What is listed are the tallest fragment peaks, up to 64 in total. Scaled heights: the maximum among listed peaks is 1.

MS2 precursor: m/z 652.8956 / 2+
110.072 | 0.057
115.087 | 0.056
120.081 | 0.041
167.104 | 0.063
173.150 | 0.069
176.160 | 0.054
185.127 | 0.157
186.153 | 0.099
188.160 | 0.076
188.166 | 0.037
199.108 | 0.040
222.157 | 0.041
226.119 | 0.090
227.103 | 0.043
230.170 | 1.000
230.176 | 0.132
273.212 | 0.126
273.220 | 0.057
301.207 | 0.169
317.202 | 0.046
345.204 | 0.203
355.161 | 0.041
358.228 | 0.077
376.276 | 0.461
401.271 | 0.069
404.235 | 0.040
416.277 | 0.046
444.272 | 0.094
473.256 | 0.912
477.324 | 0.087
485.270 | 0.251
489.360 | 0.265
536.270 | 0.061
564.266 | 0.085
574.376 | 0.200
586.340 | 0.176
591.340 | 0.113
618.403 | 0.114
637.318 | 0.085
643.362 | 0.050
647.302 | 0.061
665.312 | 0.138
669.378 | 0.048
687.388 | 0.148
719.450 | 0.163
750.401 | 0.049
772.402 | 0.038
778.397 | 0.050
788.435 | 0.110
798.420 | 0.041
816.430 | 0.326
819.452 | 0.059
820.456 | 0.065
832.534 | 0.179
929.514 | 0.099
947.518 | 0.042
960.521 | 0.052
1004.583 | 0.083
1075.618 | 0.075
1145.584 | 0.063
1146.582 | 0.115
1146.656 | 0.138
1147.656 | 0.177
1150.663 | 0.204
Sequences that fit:
1. [TMT6plex]-AGDITELK[TMT6plex] (confident, 99%)
Modifications: a TMT 6/10/11-plex tag on the N-terminus and a TMT 6/10/11-plex tag on K8
Theoretical neutral mass: 1303.7753 Da
Precursor error: +1.0 ppm
Bond coverage: 7 of 7
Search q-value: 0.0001
Protein match: Enhancer of mRNA-decapping protein 3 (EDC3, Q96F86)
Residues: 56-63
Species: Homo sapiens
Residues whose order the peaks leave open: none
Peak assignments:
110.072 | 0.057 <?>
115.087 | 0.056 <?>
120.081 | 0.041 <?>
167.104 | 0.063 <?>
173.150 | 0.069 <?>
176.160 | 0.054 <?>
185.127 | 0.157 <?>
186.153 | 0.099 <?>
188.160 | 0.076 <?>
188.166 | 0.037 <?>
199.108 | 0.040 <?>
222.157 | 0.041 <?>
226.119 | 0.090 <?>
227.103 | 0.043 <?>
230.170 | 1.000 <tag ion>
230.176 | 0.132 <?>
273.212 | 0.126 <a1+>
273.220 | 0.057 <?>
301.207 | 0.169 <b1+>
317.202 | 0.046 <?>
345.204 | 0.203 <?>
355.161 | 0.041 <?>
358.228 | 0.077 <b2+>
376.276 | 0.461 <y1+>
401.271 | 0.069 <?>
404.235 | 0.040 <?>
416.277 | 0.046 <?>
444.272 | 0.094 <?>
473.256 | 0.912 <b3+>
477.324 | 0.087 <?>
485.270 | 0.251 <?>
489.360 | 0.265 <y2+>
536.270 | 0.061 <?>
564.266 | 0.085 <?>
574.376 | 0.200 <?>
586.340 | 0.176 <b4+>
591.340 | 0.113 <?>
618.403 | 0.114 <y3+>
637.318 | 0.085 <?>
643.362 | 0.050 <?>
647.302 | 0.061 <?>
665.312 | 0.138 <?>
669.378 | 0.048 <b5-H2O+>
687.388 | 0.148 <b5+>
719.450 | 0.163 <y4+>
750.401 | 0.049 <?>
772.402 | 0.038 <?>
778.397 | 0.050 <?>
788.435 | 0.110 <a6+>
798.420 | 0.041 <b6-H2O+>
816.430 | 0.326 <b6+>
819.452 | 0.059 <?>
820.456 | 0.065 <?>
832.534 | 0.179 <y5+>
929.514 | 0.099 <b7+>
947.518 | 0.042 <?>
960.521 | 0.052 <?>
1004.583 | 0.083 <y7+>
1075.618 | 0.075 <?>
1145.584 | 0.063 <?>
1146.582 | 0.115 <?>
1146.656 | 0.138 <?>
1147.656 | 0.177 <?>
1150.663 | 0.204 <?>

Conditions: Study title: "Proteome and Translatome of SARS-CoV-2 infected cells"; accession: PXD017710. Source species: Homo sapiens. Sample conditions: run type: fraction series; material: cells; fraction: 3. Proteolysis was carried out with trypsin. How were the spectra acquired? On Q Exactive HF, using HCD.